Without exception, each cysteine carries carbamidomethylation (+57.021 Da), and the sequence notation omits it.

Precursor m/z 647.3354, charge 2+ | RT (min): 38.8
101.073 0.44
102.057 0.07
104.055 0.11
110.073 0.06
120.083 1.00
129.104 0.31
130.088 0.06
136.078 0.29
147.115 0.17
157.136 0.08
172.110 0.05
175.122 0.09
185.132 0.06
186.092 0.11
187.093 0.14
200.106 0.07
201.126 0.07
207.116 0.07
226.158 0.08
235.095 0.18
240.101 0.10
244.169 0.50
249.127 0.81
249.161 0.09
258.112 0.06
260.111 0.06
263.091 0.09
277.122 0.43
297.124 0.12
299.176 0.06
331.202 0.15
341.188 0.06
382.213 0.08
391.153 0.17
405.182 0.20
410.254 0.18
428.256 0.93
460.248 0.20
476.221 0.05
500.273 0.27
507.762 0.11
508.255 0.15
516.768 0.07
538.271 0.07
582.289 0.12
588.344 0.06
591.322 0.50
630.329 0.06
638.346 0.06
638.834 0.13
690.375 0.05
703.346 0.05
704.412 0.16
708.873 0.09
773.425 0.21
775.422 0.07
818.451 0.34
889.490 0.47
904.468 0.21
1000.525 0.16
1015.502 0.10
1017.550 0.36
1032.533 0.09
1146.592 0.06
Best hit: FEQANLYPSPK (0.99)
Mods: none
Elemental formula: C60H88N14O18
Theoretical neutral mass: 1292.6401 Da
Bond coverage: 10 of 10
From protein: Xaa-Pro aminopeptidase (CKN69_05465, A0A7Z8G4V0)
Position in protein: 239-249
Taxon: Carnobacterium divergens
Precursor neutral mass: 1292.656 Da
Order not fixed by the main ion series: none
Peak identities: imm Q (101.073), imm E (102.057), imm F (120.083), y1-H2O (129.104), y1-NH3 (130.088), imm Y (136.078), y1 (147.115), internal-QA-CO (172.110), internal-QA (200.106), y2-H2O (226.158), internal-EQ-H2O (240.101), y2 (244.169), a2 (249.127), internal-EQ (258.112), b2 (277.122), internal-ANL (299.176), y3 (331.202), b3 (405.182), y4 (428.256), b4 (476.221), y9-H2O^2+ (500.273), y5 (591.322), b6 (703.346), y6 (704.412), y7 (818.451), y8 (889.490), y9-NH3 (1000.525), y9 (1017.550), y10 (1146.592)

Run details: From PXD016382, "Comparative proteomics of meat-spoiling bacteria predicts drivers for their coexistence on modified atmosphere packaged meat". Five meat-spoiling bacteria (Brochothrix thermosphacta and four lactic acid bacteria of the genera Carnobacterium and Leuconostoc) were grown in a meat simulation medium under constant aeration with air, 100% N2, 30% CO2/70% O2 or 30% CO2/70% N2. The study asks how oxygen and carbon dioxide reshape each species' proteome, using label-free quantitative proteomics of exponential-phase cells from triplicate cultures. The proteins were cleaved with trypsin. Acquisition details: instrument Q Exactive HF-X, fragmentation HCD.